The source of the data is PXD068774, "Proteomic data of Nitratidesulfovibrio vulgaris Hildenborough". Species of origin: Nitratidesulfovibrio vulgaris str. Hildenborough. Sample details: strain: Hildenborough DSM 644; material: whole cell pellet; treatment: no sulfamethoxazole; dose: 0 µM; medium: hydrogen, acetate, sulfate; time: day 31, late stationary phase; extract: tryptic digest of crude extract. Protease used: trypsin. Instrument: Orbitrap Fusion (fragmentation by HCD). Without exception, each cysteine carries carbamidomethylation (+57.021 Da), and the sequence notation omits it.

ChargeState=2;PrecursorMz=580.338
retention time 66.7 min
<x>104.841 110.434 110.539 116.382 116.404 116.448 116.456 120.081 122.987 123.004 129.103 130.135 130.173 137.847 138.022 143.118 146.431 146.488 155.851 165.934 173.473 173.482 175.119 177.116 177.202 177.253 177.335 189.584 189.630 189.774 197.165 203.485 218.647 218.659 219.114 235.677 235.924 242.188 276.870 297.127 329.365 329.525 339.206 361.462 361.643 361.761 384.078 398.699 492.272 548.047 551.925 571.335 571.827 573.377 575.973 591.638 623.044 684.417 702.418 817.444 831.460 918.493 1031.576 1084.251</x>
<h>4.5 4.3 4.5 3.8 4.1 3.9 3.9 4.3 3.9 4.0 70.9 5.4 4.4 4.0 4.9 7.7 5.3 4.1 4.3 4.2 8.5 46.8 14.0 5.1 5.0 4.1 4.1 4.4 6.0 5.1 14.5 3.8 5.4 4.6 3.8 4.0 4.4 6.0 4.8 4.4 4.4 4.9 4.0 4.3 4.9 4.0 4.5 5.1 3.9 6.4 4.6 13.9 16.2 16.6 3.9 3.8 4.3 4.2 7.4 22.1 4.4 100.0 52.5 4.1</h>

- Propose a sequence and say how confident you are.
  KLTDEITALR (prob. 99%)

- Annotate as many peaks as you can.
  y1: 175.119
b2: 242.188
parent-H2O(2+): 571.335
parent-NH3(2+): 571.827
y5: 573.377
y6: 702.418
y7: 817.444
y8: 918.493
y9: 1031.576